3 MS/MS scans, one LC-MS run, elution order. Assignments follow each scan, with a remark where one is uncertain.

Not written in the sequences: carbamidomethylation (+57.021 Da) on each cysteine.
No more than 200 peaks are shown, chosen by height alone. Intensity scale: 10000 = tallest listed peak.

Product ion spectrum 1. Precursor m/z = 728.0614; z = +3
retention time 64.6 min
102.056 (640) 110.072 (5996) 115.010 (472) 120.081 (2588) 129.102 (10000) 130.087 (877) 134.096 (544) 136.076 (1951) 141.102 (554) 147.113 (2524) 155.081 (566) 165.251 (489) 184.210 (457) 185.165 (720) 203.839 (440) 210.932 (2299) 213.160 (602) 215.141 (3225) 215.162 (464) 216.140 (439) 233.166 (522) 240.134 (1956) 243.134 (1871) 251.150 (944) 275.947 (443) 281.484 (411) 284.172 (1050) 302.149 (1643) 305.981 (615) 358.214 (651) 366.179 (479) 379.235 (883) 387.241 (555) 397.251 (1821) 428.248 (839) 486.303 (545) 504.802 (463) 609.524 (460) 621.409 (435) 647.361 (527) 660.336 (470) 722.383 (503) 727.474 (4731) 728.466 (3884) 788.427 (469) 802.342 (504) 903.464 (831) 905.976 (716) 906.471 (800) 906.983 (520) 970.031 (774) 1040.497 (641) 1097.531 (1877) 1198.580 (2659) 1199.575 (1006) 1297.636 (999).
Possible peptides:
* IEKGPFIVVTGHDLYDLHK as its M+1 isotope [very strong, 99%]
Intensity explained: 67% | Cleavages seen: 12 of 18 | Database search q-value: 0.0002 | Order taken from the database: I1-E2, P5-V8, L14-D16
Annotated peaks:
mz,ion
129.102,y1-H2O
110.072,immonium H
215.141,a2
1198.580,y10
120.081,immonium F
147.113,y1
136.076,immonium Y
1097.531,y9
243.134,b2
397.251,y3
302.149,internal-GPF
284.172,y2
1199.575,y10 iso1
1297.636,y11
251.150,internal-LH
130.087,y1-NH3
428.248,b4
903.464,y7
906.471,y16++ iso1
970.031,y17++
185.165,internal-IV-CO
905.976,y16++
358.214,internal-PFI
1040.497,y8
102.056,immonium E
213.160,internal-IV
155.081,internal-GP
366.179,internal-HDL
788.427,y6

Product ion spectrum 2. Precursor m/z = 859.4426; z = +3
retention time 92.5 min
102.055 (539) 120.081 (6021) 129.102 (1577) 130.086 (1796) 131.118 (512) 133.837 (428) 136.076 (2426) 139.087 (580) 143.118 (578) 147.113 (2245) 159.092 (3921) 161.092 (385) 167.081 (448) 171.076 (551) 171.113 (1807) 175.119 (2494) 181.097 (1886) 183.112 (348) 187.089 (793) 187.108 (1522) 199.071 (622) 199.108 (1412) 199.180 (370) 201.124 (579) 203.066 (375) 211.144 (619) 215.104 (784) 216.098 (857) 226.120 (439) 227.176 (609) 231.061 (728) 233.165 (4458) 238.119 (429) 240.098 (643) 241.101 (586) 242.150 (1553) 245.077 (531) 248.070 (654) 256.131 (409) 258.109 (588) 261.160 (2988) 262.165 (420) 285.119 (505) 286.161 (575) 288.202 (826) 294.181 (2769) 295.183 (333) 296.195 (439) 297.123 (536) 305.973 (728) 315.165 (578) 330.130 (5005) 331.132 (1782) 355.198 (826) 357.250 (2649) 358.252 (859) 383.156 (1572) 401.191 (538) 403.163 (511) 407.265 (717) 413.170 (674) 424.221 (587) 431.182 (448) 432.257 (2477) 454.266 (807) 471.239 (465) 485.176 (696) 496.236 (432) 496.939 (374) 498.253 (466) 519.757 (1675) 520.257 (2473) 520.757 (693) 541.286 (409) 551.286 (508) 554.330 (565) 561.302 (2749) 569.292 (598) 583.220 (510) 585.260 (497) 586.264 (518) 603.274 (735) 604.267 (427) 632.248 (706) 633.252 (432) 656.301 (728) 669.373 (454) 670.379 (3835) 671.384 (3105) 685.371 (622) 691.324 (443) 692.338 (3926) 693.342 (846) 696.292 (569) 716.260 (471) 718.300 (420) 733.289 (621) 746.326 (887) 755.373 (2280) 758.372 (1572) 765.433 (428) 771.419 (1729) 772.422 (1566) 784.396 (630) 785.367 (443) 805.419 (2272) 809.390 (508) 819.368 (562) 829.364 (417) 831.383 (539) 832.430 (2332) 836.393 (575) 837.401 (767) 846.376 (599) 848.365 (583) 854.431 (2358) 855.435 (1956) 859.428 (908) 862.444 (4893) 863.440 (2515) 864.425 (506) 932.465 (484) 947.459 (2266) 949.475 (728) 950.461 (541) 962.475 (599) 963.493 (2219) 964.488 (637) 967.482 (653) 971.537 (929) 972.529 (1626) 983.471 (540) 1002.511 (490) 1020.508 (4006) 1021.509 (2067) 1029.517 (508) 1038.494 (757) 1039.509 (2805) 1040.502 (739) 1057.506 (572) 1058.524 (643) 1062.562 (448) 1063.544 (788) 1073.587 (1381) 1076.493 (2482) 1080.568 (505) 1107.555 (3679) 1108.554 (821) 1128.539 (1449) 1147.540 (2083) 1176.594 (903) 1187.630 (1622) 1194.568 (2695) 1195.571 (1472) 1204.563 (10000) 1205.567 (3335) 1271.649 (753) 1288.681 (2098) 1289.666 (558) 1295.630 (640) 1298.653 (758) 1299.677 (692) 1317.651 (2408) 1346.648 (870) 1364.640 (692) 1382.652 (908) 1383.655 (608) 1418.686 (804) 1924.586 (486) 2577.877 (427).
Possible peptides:
* LFYTNNTILLSTSSGTGLMEGSIR as its M+1 isotope [very strong, 99%]
Intensity explained: 32% | Cleavages seen: 17 of 23 | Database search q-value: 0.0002 | Order taken from the database: L1-F2, T4-I8, G21-S22
Annotated peaks:
mz,ion
120.081,immonium F
862.444,y8
233.165,a2
1020.508,y10
692.338,y6
1107.555,y11
261.160,b2
561.302,y5
1194.568,y12
863.440,y8 iso1
175.119,y1
432.257,y4
136.076,immonium Y
805.419,y7
963.493,y9
1021.509,y10 iso1
1195.571,y12 iso1
1382.652,y14
216.098,internal-GTG
693.342,y6 iso1
288.202,y2
1108.554,y11 iso1
1063.544,b9-NH3
837.401,b7-H2O iso1
949.475,b8-H2O
1364.640,y14-H2O
967.482,b8
1295.630,y13
964.488,y9 iso1
1383.655,y14 iso1
424.221,b3
836.393,b7-H2O
950.461,b8-NH3
102.055,immonium E
1080.568,b9
1002.511,y10-H2O
1062.562,b9-H2O
262.165,b2 iso1

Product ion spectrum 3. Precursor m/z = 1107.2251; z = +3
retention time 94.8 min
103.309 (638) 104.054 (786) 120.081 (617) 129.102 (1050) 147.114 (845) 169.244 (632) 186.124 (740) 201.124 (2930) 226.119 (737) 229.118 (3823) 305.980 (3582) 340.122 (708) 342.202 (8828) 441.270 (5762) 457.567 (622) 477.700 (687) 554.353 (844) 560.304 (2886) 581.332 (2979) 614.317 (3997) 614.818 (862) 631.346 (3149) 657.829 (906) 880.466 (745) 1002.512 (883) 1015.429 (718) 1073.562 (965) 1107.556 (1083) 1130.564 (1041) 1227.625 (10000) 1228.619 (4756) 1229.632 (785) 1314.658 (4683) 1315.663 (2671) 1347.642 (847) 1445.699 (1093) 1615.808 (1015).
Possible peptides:
* DIIVLSAGCSTGGLENVGLM(ox)SPGAEELAGENLK as its M+2 isotope [moderate, 80%]
* DIIVLSAGCSTGGLEN(deam)VGLM(ox)SPGAEELAGENLK as its M+1 isotope [very weak, 10%]
A deamidated peptide is hard to tell from a heavier isotope of the unmodified one.
Annotated peaks (top candidate):
mz,ion
1227.625,y12
342.202,b3
441.270,b4
1228.619,y12 iso1
1314.658,y13
614.317,y12++
229.118,b2
631.346,y6
201.124,a2
560.304,y5
1315.663,y13 iso1
129.102,y1-H2O
1130.564,y11
1073.562,y10
657.829,y13++
1002.512,y9
614.818,y12++ iso1
147.114,y1
554.353,b5
104.054,immonium M
1229.632,y12 iso2
226.119,internal-PGA

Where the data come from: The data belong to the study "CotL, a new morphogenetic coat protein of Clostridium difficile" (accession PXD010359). The analysed material came from Clostridioides difficile 630. Experimental condition: strain: 630; material: spores; extract: total spore proteins, urea 8 M. Peptides were generated by digestion with trypsin. The instrument was Q Exactive HF, and the fragmentation method was HCD.